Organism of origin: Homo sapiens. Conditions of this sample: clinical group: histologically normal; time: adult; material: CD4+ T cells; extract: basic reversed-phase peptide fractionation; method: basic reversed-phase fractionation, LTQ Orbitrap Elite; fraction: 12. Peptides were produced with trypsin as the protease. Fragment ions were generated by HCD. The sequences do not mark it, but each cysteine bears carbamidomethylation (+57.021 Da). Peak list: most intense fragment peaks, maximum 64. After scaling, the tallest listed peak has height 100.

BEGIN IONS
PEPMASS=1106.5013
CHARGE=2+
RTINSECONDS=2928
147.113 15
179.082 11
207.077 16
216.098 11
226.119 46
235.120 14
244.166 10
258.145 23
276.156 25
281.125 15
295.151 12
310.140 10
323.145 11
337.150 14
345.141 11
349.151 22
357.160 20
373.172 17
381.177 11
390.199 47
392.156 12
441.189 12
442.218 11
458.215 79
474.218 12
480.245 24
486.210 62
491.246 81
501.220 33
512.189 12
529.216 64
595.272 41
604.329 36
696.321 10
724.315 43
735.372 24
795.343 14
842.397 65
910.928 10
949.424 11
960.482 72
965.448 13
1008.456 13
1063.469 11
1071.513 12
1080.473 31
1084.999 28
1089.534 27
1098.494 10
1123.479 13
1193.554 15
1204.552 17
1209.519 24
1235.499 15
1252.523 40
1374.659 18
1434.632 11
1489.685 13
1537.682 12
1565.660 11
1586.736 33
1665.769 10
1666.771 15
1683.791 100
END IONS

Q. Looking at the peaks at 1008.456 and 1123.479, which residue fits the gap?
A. Gap 115.023: aspartate (D), residue mass 115.027.

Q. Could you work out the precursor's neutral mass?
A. Subtract 1.00728 from the m/z and multiply the result by 2: 2210.988 Da.

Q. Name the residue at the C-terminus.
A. It is lysine (K).

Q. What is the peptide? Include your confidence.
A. [+43.0058]-YGQHPPDAVDEPQMLTNEK
Conf.: very strong
Other possibilities: none

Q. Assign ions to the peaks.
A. 147.113 = y1, 276.156 = y2, 390.199 = y3, 491.246 = y4, 604.329 = y5, 735.372 = y6, 960.482 = y8, 1089.534 = y9, 1204.552 = y10, 1374.659 = y12, 1489.685 = y13, 1586.736 = y14, 1683.791 = y15, 842.397 = y15^2+, 910.928 = y16^2+, 207.077 = b1, 392.156 = b3, 529.216 = b4, 1008.456 = b9, 1123.479 = b10, 1252.523 = b11, 258.145 = y2-H2O, 373.172 = y3-NH3, 474.218 = y4-NH3, 1071.513 = y9-H2O, 1665.769 = y15-H2O, 1666.771 = y15-NH3, 512.189 = b4-NH3, 1235.499 = b11-NH3, 179.082 = a1, 501.220 = a4, 216.098 = TN internal, 226.119 = PQ internal, 235.120 = HP internal, 310.140 = PPD internal, 323.145 = GQH internal, 345.141 = TNE internal, 357.160 = PQM internal, 381.177 = PPDA internal, 480.245 = PPDAV internal, 595.272 = PPDAVD internal

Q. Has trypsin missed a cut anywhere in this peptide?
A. No missed cleavages.

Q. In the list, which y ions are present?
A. y1, y2, y3, y4, y5, y6, y8, y9, y10, y12, y13, y14, y15 and y16.

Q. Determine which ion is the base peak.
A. Identity of m/z 1683.791: y15 - the last 15 residues (PPDAVDEPQMLTNEK), charge 1+.